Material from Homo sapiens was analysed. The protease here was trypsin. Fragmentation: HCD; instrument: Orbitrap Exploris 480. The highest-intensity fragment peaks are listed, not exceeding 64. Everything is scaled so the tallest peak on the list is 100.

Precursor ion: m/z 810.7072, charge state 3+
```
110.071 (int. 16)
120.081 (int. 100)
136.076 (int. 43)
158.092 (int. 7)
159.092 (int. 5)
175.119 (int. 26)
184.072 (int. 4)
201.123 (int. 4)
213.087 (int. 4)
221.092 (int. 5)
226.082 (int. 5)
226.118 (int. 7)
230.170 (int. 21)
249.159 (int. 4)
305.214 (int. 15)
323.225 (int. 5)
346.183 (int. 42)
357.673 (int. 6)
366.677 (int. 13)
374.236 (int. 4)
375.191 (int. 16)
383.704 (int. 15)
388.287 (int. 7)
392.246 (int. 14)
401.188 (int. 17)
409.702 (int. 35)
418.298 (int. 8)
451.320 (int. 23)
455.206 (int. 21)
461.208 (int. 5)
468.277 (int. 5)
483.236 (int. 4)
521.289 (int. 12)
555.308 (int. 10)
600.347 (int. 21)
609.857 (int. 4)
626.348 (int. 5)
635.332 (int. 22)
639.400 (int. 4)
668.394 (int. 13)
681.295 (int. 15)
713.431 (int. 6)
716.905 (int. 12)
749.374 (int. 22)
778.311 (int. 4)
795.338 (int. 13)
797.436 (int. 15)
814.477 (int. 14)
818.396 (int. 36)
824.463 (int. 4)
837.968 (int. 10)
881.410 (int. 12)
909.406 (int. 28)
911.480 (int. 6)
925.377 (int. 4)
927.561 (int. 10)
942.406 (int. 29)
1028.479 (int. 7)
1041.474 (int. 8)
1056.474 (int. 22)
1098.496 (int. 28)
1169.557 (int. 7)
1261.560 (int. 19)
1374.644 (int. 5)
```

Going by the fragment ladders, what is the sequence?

Given a precursor m/z of 810.7072 and a charge of 3+, the neutral mass equals 2429.100 Da.

In the y series, reading runs from the C-terminus and begins at water plus a proton (19.018):
y1 175.119: +156.101 = R
y3 346.183: +171.064 = a gap (could be G + N, in either order)
y4 461.208: +115.025 = D
y6 681.295: +220.087 = a gap (could be G + Y, in either order)
y7 795.338: +114.043 = N
y8 942.406: +147.068 = F
y9 1041.474: +99.068 = V
y10 1098.496: +57.022 = G
y11 1261.560: +163.064 = Y
y12 1374.644: +113.084 = L/I
From the end of the y ladder to the whole peptide (MH+): 1055.46 = a gap, not read here

b series, reading in from the N-terminus, initial value a proton (1.007):
b1 392.246: +391.239 = S with the terminal +304.21
b2 521.289: +129.043 = E
b3 635.332: +114.043 = N
b4 749.374: +114.042 = N
b5 909.406: +160.032 = C(+57.02)
b6 1056.474: +147.068 = F
b7 1169.557: +113.083 = L/I

So far the sequence reads [TMTpro]-SENNC[Carbamidomethyl]FLYGVFN{220.087}D{171.064}R, with masses in place of the unread parts. Leu and Ile weigh the same, so both are written L.

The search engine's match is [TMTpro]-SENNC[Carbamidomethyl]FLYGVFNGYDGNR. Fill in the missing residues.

Gap 220.087 -> GY (220.085)
Gap 171.064 -> GN (171.064)
Total: 2429.103 Da calculated, 2429.100 Da from the precursor.

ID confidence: 99%
Peaks accounted for: 120.08 [Imm-F]; 136.08 [Imm-Y]; 346.18 [y3]; 942.41 [y8]; 909.41 [b5]; 1098.50 [y10]; 175.12 [y1]; 749.37 [b4]; 635.33 [b3]; 1056.47 [b6]; 1261.56 [y11]; 681.30 [y6]; 305.21 [whole tag]; 392.25 [b1]; 795.34 [y7]; 521.29 [b2]; 881.41 [a5]; 1041.47 [y9]; 1028.48 [a6]; 158.09 [y1-NH3]; 1169.56 [b7]; 1374.64 [y12]; 461.21 [y4]; 221.09 [internal-YG]; 778.31 [y7-NH3]; 925.38 [y8-NH3]
Likely also present: [TMTpro]-YSIENTDSSSLLTIPQVTR, 3+, precursor 810.10. Ions: 555.31 [b2]; 600.35 [y5]; 668.39 [b3]; 713.43 [y6]; 797.44 [b4]; 814.48 [y7]; 911.48 [b5]; 927.56 [y8]